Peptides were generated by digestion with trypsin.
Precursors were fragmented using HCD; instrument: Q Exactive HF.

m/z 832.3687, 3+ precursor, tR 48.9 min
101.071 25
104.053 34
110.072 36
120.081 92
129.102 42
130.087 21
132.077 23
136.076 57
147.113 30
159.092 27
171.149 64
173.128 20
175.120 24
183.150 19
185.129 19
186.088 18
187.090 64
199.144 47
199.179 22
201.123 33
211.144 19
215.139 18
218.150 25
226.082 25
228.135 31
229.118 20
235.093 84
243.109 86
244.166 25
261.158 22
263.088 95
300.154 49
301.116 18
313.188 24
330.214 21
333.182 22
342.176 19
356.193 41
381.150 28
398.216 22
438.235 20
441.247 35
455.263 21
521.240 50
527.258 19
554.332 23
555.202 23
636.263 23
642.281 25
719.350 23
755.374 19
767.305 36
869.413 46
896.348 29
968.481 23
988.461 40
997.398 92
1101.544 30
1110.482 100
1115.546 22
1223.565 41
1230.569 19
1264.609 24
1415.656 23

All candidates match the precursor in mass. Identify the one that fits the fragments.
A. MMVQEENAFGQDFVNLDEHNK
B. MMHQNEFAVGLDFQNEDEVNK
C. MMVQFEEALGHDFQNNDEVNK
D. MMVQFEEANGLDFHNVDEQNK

A fits best. b and y ions matched to peaks: 12 for A, 3 for B, 3 for C and 4 for D.

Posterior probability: 99%
Identified fragments: {"101.071": "imm(Q)", "104.053": "imm(M)", "110.072": "imm(H)", "120.081": "imm(F)", "129.102": "y1-H2O", "130.087": "y1-NH3", "147.113": "y1", "235.093": "a2", "261.158": "y2", "263.088": "b2", "301.116": "int(GQD)", "381.150": "int(EHN)", "398.216": "y3", "527.258": "y4", "642.281": "y5", "755.374": "y6", "869.413": "y7", "968.481": "y8", "1115.546": "y9", "1230.569": "y10", "1415.656": "y12"}